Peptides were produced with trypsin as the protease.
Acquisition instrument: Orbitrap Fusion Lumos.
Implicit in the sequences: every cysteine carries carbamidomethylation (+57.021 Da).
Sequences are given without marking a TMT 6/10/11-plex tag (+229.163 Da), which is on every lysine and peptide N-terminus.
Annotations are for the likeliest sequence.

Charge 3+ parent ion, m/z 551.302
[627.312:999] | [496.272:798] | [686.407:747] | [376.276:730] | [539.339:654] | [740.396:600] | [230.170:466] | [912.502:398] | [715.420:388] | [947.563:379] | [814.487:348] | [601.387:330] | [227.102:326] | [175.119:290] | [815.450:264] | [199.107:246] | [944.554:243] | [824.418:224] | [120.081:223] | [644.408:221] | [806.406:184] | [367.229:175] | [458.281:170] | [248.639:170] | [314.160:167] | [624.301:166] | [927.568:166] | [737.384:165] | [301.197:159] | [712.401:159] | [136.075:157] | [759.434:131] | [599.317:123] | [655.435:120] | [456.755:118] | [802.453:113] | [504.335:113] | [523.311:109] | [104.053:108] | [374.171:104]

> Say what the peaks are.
{"627.312": "b3", "496.272": "b2", "686.407": "y3", "376.276": "y1", "539.339": "y2", "740.396": "b4", "230.170": "tag ion", "912.502": "y5", "227.102": "int. PE", "815.450": "y4", "199.107": "int. PE-CO", "120.081": "immonium F", "367.229": "b1", "248.639": "b2^2+", "314.160": "b3^2+", "712.401": "a4", "136.075": "immonium Y", "599.317": "a3", "456.755": "y5^2+", "104.053": "immonium M", "374.171": "int. PEF"}

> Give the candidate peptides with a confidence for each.
HEMLPEFYK, 99%
Probable co-eluting peptide: ACYLSINPQK [z=3] - y2 504.335, y3 601.387, b3 624.301, b4 737.384, b5 824.418